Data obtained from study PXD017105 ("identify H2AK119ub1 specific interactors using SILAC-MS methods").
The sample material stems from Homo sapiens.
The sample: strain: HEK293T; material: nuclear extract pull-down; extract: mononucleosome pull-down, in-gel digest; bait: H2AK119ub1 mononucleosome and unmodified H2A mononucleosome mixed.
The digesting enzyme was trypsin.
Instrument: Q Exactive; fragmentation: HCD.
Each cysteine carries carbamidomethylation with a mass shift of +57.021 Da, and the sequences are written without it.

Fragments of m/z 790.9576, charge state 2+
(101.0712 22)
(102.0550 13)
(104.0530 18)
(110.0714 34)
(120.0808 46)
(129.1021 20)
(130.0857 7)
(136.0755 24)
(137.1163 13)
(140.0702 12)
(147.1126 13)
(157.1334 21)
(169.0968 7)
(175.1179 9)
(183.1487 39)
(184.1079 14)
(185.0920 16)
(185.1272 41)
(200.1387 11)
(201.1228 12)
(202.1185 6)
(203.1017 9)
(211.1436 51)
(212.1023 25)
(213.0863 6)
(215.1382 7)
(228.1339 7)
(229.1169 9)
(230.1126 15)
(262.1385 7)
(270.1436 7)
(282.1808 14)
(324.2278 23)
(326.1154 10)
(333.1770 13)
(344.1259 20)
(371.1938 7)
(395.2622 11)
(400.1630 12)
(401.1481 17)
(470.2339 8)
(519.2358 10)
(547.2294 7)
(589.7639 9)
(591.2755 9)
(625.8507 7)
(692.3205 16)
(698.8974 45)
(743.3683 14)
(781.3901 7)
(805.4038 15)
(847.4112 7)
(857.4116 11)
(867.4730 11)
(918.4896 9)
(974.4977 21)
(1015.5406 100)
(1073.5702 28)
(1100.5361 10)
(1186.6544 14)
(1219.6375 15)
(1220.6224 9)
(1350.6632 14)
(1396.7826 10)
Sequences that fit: unknown
Measured neutral mass: 1579.901 Da